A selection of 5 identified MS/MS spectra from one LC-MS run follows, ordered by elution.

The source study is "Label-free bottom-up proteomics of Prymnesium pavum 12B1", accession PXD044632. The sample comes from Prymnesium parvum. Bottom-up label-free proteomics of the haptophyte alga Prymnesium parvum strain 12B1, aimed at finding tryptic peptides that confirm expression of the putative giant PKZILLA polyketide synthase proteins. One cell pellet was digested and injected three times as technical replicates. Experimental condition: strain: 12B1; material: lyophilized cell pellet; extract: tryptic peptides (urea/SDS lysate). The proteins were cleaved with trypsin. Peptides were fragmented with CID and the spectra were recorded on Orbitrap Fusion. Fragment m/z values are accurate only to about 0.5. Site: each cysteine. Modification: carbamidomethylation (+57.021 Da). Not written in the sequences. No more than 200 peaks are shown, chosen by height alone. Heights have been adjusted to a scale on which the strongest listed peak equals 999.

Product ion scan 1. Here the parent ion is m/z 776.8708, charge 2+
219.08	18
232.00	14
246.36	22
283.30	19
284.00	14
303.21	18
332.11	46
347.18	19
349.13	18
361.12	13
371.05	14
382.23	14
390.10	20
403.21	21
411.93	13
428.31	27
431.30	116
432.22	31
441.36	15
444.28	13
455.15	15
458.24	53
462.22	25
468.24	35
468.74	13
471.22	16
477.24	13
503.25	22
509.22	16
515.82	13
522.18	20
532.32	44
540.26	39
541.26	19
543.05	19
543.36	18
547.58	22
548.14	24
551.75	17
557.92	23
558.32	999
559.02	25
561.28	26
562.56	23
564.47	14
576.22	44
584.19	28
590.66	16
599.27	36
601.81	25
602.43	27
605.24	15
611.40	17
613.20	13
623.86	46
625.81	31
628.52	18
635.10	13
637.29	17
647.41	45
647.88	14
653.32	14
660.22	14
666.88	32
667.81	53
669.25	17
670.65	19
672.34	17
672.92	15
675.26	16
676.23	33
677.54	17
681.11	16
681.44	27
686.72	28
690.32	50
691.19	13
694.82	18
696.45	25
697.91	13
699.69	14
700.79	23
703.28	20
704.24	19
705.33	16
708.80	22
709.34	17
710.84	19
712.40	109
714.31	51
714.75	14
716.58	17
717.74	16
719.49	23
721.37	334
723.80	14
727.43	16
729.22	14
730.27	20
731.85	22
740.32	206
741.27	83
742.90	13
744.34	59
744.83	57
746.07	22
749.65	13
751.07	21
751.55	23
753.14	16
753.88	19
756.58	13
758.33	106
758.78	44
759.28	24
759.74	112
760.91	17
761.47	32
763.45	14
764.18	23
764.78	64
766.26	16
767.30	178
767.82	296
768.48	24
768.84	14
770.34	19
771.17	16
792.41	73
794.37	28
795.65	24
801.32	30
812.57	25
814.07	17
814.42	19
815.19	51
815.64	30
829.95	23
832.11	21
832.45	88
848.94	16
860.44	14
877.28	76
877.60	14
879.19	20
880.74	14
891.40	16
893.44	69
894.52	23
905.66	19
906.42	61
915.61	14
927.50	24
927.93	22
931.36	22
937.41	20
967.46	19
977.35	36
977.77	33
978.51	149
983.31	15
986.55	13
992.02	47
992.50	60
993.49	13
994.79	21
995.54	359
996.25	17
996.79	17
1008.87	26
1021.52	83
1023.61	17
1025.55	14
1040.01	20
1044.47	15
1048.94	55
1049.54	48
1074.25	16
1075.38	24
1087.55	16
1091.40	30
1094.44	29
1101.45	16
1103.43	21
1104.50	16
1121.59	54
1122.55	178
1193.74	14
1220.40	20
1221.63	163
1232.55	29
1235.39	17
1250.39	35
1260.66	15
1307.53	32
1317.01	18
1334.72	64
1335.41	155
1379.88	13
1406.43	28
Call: AM[+15.9949]IVTDNAYPNTAR (confident)
Molecular formula: C65H105N19O23S
Calculated mass: 1551.7351 Da
Precursor mass error: -5.2 ppm
What each peak is: 332.11: b3 | 403.21: a4 | 431.30: b4 | 432.22: b4 iso1 | 532.32: b5 | 558.32: y5 | 647.41: b6 | 721.37: y6 | 744.34: b7-NH3 | 761.47: b7 | 767.82: precursor-H2O 2+ | 792.41: y7 | 832.45: b8 | 906.42: y8 | 978.51: b9-NH3 | 995.54: b9 | 1021.52: y9 | 1122.55: y10 | 1221.63: y11 | 1334.72: y12

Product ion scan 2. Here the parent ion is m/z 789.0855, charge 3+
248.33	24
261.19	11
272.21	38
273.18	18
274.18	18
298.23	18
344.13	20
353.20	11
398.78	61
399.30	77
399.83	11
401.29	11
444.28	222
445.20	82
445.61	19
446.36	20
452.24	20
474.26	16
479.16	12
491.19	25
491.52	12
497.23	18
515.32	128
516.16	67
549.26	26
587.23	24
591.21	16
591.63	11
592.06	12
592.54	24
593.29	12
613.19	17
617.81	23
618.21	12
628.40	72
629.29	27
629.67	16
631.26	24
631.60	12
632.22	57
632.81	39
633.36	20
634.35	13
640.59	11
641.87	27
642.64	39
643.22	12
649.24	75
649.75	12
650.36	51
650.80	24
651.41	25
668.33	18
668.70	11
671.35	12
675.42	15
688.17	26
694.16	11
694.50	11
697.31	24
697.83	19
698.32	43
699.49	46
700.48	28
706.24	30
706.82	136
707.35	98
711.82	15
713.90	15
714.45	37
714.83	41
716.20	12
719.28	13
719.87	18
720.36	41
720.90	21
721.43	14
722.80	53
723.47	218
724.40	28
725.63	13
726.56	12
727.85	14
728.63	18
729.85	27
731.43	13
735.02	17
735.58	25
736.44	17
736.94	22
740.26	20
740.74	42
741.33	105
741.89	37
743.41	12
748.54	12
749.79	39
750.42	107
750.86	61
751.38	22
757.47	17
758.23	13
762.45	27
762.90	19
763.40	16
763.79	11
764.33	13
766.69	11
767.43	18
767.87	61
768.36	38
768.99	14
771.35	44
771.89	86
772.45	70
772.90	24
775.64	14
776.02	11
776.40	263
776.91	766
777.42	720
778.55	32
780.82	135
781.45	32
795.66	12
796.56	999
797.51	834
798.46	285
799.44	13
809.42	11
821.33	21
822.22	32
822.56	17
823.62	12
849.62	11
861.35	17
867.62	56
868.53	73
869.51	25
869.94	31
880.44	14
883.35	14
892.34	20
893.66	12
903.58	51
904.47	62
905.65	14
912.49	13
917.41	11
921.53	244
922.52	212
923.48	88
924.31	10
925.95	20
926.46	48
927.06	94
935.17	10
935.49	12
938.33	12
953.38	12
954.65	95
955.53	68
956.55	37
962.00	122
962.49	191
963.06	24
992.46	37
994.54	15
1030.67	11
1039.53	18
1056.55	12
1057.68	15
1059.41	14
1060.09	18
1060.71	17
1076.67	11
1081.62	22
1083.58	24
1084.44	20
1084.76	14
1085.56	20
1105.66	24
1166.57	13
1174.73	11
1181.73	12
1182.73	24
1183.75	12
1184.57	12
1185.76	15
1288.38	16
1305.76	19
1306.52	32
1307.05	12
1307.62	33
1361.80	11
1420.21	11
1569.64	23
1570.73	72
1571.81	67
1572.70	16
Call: IFLHHSSVPYTESAPALAPVTK (confident)
Molecular formula: C110H169N27O31
Calculated mass: 2364.2478 Da
Precursor mass error: -5.5 ppm
What each peak is: 248.33: y2 | 444.28: y4 | 445.20: y4 iso1 | 515.32: y5 | 628.40: y6 | 629.29: y6 iso1 | 641.87: b11 2+ | 699.49: y7 | 700.48: y7 iso1 | 706.82: b12 2+ or b20 3+ | 741.33: b13-H2O 2+ or b13-NH3 2+ | 772.45: y15 2+ | 776.40: b14-H2O 2+ | 796.56: y8 | 867.62: y9 | 903.58: b8-H2O | 921.53: b8 | 954.65: y10 | 955.53: y10 iso1 | 1083.58: y11 | 1084.44: y11 iso1

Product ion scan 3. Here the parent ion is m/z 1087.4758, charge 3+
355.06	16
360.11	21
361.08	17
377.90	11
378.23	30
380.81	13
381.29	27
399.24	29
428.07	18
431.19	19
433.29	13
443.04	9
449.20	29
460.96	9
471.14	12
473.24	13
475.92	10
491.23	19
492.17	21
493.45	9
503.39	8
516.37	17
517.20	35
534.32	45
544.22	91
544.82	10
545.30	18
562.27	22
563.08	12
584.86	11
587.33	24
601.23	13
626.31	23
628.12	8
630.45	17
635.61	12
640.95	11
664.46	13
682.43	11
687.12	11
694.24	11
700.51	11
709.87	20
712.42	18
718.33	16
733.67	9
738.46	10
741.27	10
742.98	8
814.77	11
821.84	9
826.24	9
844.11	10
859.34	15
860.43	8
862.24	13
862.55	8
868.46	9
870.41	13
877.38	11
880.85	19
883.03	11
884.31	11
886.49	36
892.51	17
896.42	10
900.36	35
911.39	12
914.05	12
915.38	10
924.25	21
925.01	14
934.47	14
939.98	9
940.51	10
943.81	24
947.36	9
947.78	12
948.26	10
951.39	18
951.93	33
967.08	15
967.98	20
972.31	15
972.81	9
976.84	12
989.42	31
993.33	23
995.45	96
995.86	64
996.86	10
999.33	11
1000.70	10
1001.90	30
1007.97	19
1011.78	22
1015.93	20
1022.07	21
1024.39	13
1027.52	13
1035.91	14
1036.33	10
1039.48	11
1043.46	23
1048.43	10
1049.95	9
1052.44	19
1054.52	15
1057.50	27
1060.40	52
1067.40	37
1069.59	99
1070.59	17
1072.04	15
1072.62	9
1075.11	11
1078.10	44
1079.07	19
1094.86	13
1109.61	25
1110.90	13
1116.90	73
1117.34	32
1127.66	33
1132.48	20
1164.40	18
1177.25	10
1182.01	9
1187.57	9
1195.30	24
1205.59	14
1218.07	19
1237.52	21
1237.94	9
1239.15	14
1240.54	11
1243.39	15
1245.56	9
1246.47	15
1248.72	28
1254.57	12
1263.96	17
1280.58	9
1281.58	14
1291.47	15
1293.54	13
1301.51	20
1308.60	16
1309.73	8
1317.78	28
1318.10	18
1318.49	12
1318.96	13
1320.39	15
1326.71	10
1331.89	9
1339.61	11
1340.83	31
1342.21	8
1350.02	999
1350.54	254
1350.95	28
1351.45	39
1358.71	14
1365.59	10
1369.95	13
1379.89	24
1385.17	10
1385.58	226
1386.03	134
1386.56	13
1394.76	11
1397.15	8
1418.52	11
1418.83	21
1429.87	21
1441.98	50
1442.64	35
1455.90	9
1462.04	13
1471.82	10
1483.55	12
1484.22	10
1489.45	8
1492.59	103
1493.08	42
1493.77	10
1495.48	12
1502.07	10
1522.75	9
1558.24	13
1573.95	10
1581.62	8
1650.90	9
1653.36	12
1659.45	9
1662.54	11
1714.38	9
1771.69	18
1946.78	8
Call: LYTLAPQQIVSCDHTDM[+15.9949]GCNGGNTETAYK (confident)
Molecular formula: C135H210N38O50S3
Calculated mass: 3259.4220 Da
Precursor mass error: -5.0 ppm
What each peak is: 360.11: b3-H2O | 378.23: b3 | 381.29: y3 | 534.32: a5 | 544.22: b5-H2O | 562.27: b5 | 886.49: y16 2+ | 924.25: y25 3+ | 943.81: y17 2+ | 995.45: b17 2+ or y27 3+ | 1067.40: y19 2+ | 1109.61: b10-H2O | 1116.90: y20 2+ | 1127.66: b10 | 1237.52: y22 2+ | 1301.51: y23 2+ | 1350.02: y24 2+ | 1385.58: y25 2+ | 1441.98: y26 2+ | 1492.59: y27 2+

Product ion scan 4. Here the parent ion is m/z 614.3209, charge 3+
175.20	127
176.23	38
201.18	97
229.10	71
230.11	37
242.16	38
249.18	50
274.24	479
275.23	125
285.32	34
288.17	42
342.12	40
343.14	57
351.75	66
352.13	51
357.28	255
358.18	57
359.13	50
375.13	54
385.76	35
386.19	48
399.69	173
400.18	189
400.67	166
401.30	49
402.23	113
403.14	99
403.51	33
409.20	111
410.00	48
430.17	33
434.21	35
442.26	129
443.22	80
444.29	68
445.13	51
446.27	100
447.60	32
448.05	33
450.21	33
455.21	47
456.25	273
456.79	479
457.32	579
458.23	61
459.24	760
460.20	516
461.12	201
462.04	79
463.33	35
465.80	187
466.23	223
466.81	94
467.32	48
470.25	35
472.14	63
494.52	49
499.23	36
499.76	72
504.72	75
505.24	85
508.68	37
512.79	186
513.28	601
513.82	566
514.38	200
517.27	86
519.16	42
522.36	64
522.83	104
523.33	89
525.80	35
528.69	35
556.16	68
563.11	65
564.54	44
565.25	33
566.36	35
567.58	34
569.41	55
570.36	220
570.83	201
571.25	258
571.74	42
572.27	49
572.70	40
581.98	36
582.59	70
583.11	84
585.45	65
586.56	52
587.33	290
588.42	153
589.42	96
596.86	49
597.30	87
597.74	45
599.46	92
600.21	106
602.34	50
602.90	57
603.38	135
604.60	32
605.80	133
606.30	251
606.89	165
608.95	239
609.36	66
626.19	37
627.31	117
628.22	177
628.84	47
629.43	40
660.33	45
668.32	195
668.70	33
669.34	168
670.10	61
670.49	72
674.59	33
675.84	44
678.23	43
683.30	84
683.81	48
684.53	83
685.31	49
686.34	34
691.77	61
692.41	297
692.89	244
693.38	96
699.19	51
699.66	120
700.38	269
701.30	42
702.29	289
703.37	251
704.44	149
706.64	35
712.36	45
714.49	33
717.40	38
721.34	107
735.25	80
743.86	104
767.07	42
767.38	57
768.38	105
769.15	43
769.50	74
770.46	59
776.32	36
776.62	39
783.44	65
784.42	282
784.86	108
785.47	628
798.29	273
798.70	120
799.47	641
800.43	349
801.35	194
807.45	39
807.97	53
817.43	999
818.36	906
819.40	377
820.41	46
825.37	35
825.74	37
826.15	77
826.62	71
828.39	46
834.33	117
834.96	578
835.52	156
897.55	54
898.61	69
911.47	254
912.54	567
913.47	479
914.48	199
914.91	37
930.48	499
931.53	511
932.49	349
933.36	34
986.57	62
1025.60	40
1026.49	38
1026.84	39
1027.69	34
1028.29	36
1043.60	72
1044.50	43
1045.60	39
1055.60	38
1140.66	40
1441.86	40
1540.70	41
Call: DLKPMNVLLDDQGQVR (confident)
Molecular formula: C78H133N23O26S
Calculated mass: 1839.9513 Da
Precursor mass error: -5.6 ppm
What each peak is: 175.20: y1 | 201.18: a2 | 229.10: b2 | 274.24: y2 | 357.28: b3 | 358.18: b3 iso1 | 399.69: b7 2+ | 402.23: y3 | 409.20: y7 2+ | 442.26: y4-NH3 | 456.25: b8 2+ | 459.24: y4 | 466.23: y8 2+ | 513.28: b9 2+ | 587.33: y5 | 628.84: y11 2+ | 702.29: y6 | 784.42: b14 2+ | 817.43: y7 | 911.47: b8 | 930.48: y8 | 1043.60: y9 | 1044.50: y9 iso1

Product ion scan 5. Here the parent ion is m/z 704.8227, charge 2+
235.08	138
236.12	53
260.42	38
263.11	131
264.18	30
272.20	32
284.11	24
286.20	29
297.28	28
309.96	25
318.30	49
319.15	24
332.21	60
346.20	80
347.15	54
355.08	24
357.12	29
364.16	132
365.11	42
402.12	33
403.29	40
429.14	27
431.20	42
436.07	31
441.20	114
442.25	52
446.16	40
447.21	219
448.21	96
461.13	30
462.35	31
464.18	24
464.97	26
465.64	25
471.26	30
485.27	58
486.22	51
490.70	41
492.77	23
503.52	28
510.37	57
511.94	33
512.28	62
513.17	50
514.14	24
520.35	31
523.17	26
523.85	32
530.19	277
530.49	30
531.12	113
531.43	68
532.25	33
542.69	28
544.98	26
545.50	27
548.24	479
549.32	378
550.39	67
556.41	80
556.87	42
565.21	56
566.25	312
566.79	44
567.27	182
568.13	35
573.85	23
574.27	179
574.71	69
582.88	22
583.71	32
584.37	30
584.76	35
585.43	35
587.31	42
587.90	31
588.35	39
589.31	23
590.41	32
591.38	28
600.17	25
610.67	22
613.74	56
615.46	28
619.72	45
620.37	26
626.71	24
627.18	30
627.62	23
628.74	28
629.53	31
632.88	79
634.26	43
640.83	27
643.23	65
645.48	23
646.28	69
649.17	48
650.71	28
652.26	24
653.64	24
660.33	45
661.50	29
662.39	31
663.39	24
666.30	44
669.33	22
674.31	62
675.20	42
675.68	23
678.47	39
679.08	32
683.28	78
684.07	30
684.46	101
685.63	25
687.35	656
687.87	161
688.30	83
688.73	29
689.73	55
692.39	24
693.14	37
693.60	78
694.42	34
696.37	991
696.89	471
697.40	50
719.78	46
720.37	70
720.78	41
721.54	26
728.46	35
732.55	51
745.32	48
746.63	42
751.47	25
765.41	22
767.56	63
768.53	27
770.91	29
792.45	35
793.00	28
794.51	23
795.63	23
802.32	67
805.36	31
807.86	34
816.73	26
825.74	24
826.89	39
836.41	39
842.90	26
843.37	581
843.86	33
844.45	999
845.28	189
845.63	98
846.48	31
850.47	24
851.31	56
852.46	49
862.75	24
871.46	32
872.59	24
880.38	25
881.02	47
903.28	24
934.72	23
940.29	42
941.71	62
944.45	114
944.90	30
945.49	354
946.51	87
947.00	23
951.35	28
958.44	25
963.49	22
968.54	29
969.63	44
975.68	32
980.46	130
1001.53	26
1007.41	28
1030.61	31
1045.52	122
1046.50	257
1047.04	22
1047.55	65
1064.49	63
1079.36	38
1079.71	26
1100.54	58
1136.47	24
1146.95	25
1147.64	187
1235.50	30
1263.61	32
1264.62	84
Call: DFTTTPTGFMYK (confident)
Molecular formula: C65H93N13O20S
Calculated mass: 1407.6381 Da
Precursor mass error: -5.1 ppm
What each peak is: 235.08: a2 | 263.11: b2 | 364.16: b3 | 365.11: b3 iso1 | 441.20: y3 | 447.21: b4-H2O | 548.24: b5-H2O | 566.25: b5 | 574.27: y10 2+ | 843.37: y7 | 944.45: y8 | 1045.52: y9